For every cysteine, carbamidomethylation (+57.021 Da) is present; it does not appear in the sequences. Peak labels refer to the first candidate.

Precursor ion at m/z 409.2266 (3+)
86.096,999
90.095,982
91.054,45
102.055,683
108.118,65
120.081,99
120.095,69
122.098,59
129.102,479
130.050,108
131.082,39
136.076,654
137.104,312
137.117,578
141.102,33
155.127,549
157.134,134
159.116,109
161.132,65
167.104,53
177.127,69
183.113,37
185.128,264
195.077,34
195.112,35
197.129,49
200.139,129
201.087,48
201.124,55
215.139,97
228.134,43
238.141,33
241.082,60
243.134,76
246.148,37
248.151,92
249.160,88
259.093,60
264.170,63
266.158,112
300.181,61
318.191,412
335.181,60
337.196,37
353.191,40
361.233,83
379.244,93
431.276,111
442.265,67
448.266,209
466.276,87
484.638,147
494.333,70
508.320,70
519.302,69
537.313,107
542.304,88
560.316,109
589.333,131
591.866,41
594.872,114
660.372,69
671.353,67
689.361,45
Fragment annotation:
155.127: y1
318.191: y2
431.276: y3
560.316: y4
689.361: y5
266.158: b2
379.244: b3
466.276: b4
537.313: b5
137.117: y1-H2O
300.181: y2-H2O
542.304: y4-H2O
671.353: y5-H2O
248.151: b2-H2O
361.233: b3-H2O
448.266: b4-H2O
519.302: b5-H2O
86.096: imm(L/I)
102.055: imm(E)
136.076: imm(Y)
Interpretation: K[Label:13C(6)15N(2)]ELSAEELYK[Label:13C(6)15N(2)]
P(correct): 0.99
Monoisotopic mass: 1224.6573 Da; Intensity explained: 52%; Measured neutral mass: 1224.658 Da

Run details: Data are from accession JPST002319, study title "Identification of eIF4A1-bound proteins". Derived from Homo sapiens. Sample details: strain: HEK293; material: cells; extract: streptavidin pulldown; silac mix: light naive cells vs heavy SBP-tagged eIF4A1-expressing cells. The digestion used trypsin. Instrument: Q Exactive.